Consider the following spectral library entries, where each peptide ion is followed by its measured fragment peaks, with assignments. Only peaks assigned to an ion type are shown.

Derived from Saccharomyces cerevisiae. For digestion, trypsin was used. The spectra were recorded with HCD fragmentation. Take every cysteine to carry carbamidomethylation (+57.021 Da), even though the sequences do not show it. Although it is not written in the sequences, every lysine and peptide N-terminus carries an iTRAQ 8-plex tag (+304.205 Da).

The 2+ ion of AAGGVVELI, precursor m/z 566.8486
<p m="660.399" h="100"/> = b5 / <p m="561.331" h="89"/> = b4 / <p m="632.404" h="41"/> = a5 / <p m="759.467" h="19"/> = b6 / <p m="376.251" h="18"/> = b1 / <p m="447.288" h="13"/> = b2 / <p m="504.310" h="11"/> = b3 / <p m="888.509" h="10"/> = b7 / <p m="245.186" h="9"/> = y2 / <p m="229.118" h="8"/> = int VE /
<p m="305.214" h="8"/> = cleaved tag / <p m="348.256" h="6"/> = a1 / <p m="132.102" h="5"/> = y1 / <p m="533.336" h="4"/> = a4 / <p m="201.123" h="3"/> = int VE-CO / <p m="731.472" h="2"/> = a6 / <p m="419.295" h="2"/> = a2 / <p m="860.516" h="1"/> = a7
ID confidence: 99%

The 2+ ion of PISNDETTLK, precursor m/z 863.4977
<p m="305.214" h="100"/> = cleaved tag / <p m="451.320" h="91"/> = y1 / <p m="515.351" h="48"/> = b2 / <p m="487.356" h="47"/> = a2 / <p m="960.495" h="34"/> = b6 / <p m="831.453" h="34"/> = b5 / <p m="564.404" h="31"/> = y2 / <p m="1211.642" h="23"/> = y8 / <p m="1061.543" h="23"/> = b7 / <p m="716.426" h="18"/> = b4 /
<p m="665.453" h="16"/> = y3 / <p m="766.500" h="16"/> = y4 / <p m="602.383" h="15"/> = b3 / <p m="374.272" h="12"/> = a1 / <p m="1010.565" h="11"/> = y6 / <p m="1144.581" h="11"/> = b8-H2O / <p m="1162.589" h="9"/> = b8
ID confidence: 99%

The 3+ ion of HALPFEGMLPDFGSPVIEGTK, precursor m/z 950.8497
<p m="626.394" h="100"/> = b3 / <p m="513.310" h="64"/> = b2 / <p m="442.273" h="32"/> = b1 / <p m="431.192" h="27"/> = int PFEG / <p m="609.389" h="22"/> = y3 / <p m="528.794" h="21"/> = b7 2+ / <p m="738.433" h="18"/> = y4 / <p m="213.087" h="17"/> = int PD / <p m="169.133" h="15"/> = int PV-CO / <p m="217.133" h="14"/> = int PF-CO /
<p m="451.320" h="14"/> = y1 / <p m="598.400" h="14"/> = a3 / <p m="197.128" h="12"/> = int PV / <p m="851.515" h="11"/> = y5 / <p m="1187.622" h="10"/> = b8 / <p m="245.128" h="10"/> = int PF / <p m="999.557" h="9"/> = b6 / <p m="313.701" h="9"/> = b3 2+ / <p m="720.419" h="7"/> = y4-H2O / <p m="374.170" h="7"/> = int PFE /
<p m="414.278" h="6"/> = a1 / <p m="221.640" h="6"/> = b1 2+ / <p m="552.367" h="6"/> = y2 / <p m="305.214" h="5"/> = cleaved tag / <p m="334.139" h="5"/> = int FEG / <p m="1056.575" h="5"/> = b7 / <p m="185.092" h="5"/> = int SP / <p m="360.155" h="5"/> = int PDF / <p m="1047.636" h="5"/> = y7 / <p m="1300.705" h="5"/> = b9 /
<p m="852.500" h="5"/> = b5-H2O / <p m="257.158" h="3"/> = b2 2+
ID confidence: 99%